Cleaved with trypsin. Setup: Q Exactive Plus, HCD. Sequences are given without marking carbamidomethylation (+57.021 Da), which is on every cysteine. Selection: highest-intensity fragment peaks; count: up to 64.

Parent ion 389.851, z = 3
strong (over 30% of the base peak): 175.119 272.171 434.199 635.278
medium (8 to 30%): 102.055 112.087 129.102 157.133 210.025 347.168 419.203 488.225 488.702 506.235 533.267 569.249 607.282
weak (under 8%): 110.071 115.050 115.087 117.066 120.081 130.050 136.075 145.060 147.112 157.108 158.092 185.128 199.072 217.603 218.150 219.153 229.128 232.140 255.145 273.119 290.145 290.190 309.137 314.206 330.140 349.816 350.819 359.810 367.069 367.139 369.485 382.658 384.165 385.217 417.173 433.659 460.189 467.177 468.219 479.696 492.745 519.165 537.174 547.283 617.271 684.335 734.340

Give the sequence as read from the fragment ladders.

The neutral mass of the precursor (m/z 389.851, 3+) is 1166.531 Da.

y ions read from the C-terminal end; the starting point is water plus a proton (19.018):
y1 175.119: +156.101 = R
y2 290.145: +115.026 = D
y3 347.168: +57.023 = G
y4 434.199: +87.031 = S
y5 533.267: +99.068 = V
Between the last y ion and the whole peptide (MH+): 634.27 = a gap of unknown composition

b series | from N-terminus | start H+ (1.007):
b? 419.203: +418.196 = a gap of unknown composition
b? 506.235: +87.032 = S
b? 635.278: +129.043 = E
b? 734.340: +99.062 = V

So far the sequence reads [418.196]SEVSGDR, with masses in place of the unread parts.

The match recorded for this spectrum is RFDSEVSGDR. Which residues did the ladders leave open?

418.196 Da is RFD, whose residues add up to 418.196.
Peptide mass: 1166.532 Da (calculated).

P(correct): 0.99
Ion assignments: 434.199 = y4 | 635.278 = b5 | 175.119 = y1 | 347.168 = y3 | 506.235 = b4 | 607.282 = a5 | 419.203 = b3 | 102.055 = imm E | 533.267 = y5 | 112.087 = imm R-NH3 | 488.702 = b9-NH3^2 | 488.225 = b4-H2O | 417.173 = y4-NH3 | 158.092 = y1-NH3 | 217.603 = y4^2 | 273.119 = y2-NH3 | 734.340 = b6 | 157.108 = y1-H2O | 617.271 = b5-H2O | 117.066 = internal-SG-CO | 120.081 = imm F | 330.140 = y3-NH3 | 145.060 = internal-SG | 309.137 = b5-H2O^2 | 290.145 = y2